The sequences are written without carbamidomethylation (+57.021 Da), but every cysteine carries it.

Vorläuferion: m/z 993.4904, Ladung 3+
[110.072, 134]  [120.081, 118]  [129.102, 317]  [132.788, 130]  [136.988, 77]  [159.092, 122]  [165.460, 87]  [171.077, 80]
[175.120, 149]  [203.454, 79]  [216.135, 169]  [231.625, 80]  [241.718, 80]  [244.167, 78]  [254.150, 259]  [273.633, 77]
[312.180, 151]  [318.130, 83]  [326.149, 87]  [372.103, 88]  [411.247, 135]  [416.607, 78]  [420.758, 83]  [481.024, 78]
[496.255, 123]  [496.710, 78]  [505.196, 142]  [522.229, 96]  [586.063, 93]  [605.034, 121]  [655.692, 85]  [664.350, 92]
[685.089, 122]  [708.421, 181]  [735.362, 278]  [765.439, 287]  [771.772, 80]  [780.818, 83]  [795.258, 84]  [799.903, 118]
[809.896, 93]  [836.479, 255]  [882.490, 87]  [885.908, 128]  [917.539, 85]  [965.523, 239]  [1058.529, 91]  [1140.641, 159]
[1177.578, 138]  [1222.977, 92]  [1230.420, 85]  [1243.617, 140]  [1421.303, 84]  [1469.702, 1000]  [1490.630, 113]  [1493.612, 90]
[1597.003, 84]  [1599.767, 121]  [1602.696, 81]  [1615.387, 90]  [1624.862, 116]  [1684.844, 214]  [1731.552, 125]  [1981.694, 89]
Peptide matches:
* ASLSTFQQMWISKPEYDEAGPSIVHR at M+1, probability 90%
Calculated mass: 2976.4440 Da
Intensity explained: 49%
Source protein: Actin, gamma-enteric smooth muscle (ACTG2, P63267)
Location: 348-373
Species: Homo sapiens
Order not shown by the fragments: A1-Q7, Q8-I11, S12-K13, P14-E15, Y16-D17, P21-I23
Ion assignments:
110.072 Imm-H
120.081 Imm-F
159.092 Imm-W
175.120 y1
216.135 internal SK
244.167 a3
254.150 b3-H2O
312.180 y2
318.130 internal MW
411.247 y3
505.196 internal PEYD
708.421 y6
735.362 b7
765.439 y7
836.479 y8
965.523 y9
1177.578 y20-NH3^2
1243.617 y11
1469.702 y13
1684.844 y15

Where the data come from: Sample source (organism): Homo sapiens. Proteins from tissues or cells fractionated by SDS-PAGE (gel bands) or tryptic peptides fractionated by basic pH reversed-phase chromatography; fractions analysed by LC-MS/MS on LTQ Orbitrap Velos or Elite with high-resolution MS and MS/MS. The sample: clinical group: histologically normal; time: adult; material: prostate; extract: SDS-PAGE gel protein fractionation; method: gel fractionation, LTQ Orbitrap Elite; fraction: 16. Spectra were acquired by HCD fragmentation.